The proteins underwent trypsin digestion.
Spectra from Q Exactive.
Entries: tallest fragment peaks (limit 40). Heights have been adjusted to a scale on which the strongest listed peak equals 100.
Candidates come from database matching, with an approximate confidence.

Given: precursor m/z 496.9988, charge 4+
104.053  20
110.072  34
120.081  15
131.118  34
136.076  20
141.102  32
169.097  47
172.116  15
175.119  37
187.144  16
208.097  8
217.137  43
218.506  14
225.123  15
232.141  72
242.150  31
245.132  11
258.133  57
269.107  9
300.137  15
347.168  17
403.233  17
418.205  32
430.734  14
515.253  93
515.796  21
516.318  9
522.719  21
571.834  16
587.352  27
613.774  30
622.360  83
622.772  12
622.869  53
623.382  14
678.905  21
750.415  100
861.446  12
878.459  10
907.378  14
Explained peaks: y1 +R at 175.119, y2 +G at 232.141, y3 +D at 347.168, y4 +A at 418.205, y5 +P at 515.253, y5 2+ at 258.133, b2 +PA at 169.097, b3 +M at 300.137, b8 at 907.378, b9 2+ +H at 522.719, b11-H2O 2+ at 613.774, a2 at 141.102, immonium M at 104.053, immonium H at 110.072, immonium Y at 136.076
Proposed peptide: PAMYGSYHHISLLPADGR (0.99)
PTMs: none
Elemental formula: C89H133N25O25S
Theoretical neutral mass: 1983.9625 Da
Error: +1.8 ppm
Explained intensity: 47%
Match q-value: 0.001
Observed mass: 1983.966 Da
Residues whose order the peaks leave open: P1-A2, Y4-H8, I10-L13